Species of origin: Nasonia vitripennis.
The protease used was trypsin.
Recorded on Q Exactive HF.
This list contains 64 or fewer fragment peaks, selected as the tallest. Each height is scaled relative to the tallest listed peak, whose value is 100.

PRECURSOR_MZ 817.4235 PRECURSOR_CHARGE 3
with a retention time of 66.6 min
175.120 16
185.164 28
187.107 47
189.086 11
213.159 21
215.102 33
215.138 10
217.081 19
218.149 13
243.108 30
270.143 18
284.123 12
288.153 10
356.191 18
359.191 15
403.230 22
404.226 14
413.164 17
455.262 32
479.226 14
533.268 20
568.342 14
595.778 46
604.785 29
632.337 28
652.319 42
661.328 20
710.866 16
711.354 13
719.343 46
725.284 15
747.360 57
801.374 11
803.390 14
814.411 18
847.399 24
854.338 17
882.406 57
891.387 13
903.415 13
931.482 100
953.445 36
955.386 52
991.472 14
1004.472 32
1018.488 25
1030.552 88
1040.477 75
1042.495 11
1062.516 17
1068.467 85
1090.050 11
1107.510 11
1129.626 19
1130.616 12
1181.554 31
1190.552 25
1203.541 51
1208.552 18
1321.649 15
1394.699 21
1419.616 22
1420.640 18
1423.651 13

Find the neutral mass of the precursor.
The neutral mass is 2449.249 Da, from (m/z − 1.00728) × 3.

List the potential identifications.
STVAMKNDPYTLVVIADTQGQAK
Assignment confidence: 0.99

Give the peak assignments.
[(189.086, "b2"), (218.149, "y2"), (270.143, "b3-H2O"), (288.153, "b3"), (359.191, "b4"), (403.230, "y4"), (595.778, "b11-H2O^2"), (604.785, "b11^2"), (632.337, "y6"), (652.319, "b12-H2O^2"), (661.328, "b12^2"), (710.866, "b13^2"), (747.360, "y7"), (801.374, "y8-NH3"), (847.399, "b8"), (931.482, "y9"), (1030.552, "y10"), (1107.510, "b10"), (1129.626, "y11"), (1190.552, "b11-H2O"), (1208.552, "b11"), (1321.649, "b12")]
Looks chimeric with: VINQILTEMDGM[+15.9949]GAK, charge 2, m/z 818.41; its peaks: b2 213.159, b4 455.262, y5 479.226, b5 568.342, y8 854.338, y9 955.386, y10 1068.467, y11 1181.554, y13 1423.651